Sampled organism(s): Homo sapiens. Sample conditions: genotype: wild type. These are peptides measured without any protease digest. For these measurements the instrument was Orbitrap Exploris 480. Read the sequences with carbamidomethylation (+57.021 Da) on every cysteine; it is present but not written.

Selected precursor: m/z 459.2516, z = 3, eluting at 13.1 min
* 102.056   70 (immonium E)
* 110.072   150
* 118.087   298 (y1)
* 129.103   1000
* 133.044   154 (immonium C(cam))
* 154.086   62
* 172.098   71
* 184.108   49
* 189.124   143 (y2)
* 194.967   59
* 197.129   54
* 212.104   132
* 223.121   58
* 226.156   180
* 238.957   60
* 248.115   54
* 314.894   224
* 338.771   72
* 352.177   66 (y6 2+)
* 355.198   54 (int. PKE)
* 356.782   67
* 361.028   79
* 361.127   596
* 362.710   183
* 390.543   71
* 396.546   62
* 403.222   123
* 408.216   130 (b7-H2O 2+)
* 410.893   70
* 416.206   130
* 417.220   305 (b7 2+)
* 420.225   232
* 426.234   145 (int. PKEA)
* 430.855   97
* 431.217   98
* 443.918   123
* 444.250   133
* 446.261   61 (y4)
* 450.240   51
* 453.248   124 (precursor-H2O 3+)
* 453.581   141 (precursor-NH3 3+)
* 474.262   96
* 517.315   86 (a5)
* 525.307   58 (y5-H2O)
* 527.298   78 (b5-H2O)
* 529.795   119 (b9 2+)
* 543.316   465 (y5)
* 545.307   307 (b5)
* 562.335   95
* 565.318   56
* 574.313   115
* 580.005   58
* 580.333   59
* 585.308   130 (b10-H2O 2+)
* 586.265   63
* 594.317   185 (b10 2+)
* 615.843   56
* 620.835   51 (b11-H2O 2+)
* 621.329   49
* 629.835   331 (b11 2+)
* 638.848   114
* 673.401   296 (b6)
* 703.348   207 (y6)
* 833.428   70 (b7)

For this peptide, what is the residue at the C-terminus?
That is valine (V).

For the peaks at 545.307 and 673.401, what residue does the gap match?
Here the gap is 128.094, a match for lysine (K) with its residue mass of 128.095.

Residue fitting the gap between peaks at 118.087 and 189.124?
Gap of 71.037 observed, consistent with residue mass 71.037 for alanine (A).

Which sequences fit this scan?
RITSSKCPKEAV (prob. 99%)